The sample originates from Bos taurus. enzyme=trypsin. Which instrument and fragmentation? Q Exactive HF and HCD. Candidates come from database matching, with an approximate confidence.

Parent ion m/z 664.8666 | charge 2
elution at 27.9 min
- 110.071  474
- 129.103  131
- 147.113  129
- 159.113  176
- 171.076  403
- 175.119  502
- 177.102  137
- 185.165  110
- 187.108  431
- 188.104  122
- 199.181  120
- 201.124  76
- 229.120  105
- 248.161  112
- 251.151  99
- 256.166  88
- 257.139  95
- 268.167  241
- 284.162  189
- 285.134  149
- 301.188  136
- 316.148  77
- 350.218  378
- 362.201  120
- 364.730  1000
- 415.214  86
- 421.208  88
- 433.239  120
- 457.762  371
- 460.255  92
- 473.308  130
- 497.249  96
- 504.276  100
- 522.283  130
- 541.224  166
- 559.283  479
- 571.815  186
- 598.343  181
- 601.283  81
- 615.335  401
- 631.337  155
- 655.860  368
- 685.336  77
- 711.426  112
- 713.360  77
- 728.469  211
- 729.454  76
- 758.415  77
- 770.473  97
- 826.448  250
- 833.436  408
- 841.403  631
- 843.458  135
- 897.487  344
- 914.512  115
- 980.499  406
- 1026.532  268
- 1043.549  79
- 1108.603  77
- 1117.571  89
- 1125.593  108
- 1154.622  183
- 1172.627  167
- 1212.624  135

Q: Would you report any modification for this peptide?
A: No, none to report.

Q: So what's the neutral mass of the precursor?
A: It is 1327.719 Da, since (m/z − 1.00728) × 2 gives that value.

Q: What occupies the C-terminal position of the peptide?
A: R, that is, arginine.

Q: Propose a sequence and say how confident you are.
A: VSVEADINGLRR (99%)

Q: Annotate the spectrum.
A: 364.730 y6^2+, 175.119 y1, 187.108 b2, 980.499 b10-18, 615.335 y11^2+, 457.762 y8^2+, 655.860 prec-18^2+, 897.487 y8-17, 1026.532 y9-17, 826.448 y7-17, 268.167 b3-18, 571.815 y10^2+, 1154.622 b11, 598.343 y5-17, 159.113 a2, 1212.624 y11-17, 522.283 y9^2+, 914.512 y8, 711.426 y6-17, 1125.593 y10-17, 229.120 int. VE, 415.214 b4, 601.283 b6, 1043.549 y9, 316.148 int. SVE, 201.124 int. VE-28

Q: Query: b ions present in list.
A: b2, b4, b6 and b11.